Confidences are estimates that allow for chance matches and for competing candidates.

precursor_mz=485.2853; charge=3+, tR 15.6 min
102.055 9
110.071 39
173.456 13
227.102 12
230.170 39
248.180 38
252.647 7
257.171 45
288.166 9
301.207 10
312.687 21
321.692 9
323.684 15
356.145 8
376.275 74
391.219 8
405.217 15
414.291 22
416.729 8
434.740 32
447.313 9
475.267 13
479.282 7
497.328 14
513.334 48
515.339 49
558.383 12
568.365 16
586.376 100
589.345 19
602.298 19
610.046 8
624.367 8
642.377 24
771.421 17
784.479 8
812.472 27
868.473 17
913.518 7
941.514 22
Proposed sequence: (+229.16)-ALTAPEEHK(+229.16)
Certainty: 0.99
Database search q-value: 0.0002; Residues the ladder does not order: none
Annotated peaks:
102.055 imm. E
110.071 imm. H
227.102 int PE
230.170 tag ion
257.171 y2 2+
301.207 b1
312.687 y3-H2O 2+
321.692 y3 2+
356.145 int PEE
376.275 y1
414.291 b2
434.740 y5 2+
479.282 prec-H2O 3+
497.328 b3-H2O
513.334 y2
515.339 b3
558.383 a4
568.365 b4-H2O
586.376 b4
624.367 y3-H2O
642.377 y3
771.421 y4
784.479 a6
812.472 b6
868.473 y5
913.518 a7
941.514 b7

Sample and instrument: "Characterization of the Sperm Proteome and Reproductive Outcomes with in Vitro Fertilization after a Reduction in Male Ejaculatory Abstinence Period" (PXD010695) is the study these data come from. This sample is of Homo sapiens origin. Sample details: material: sperm from semen; clinical group: normal. Proteolytic enzyme: trypsin. Spectra were recorded on Orbitrap Fusion using HCD fragmentation.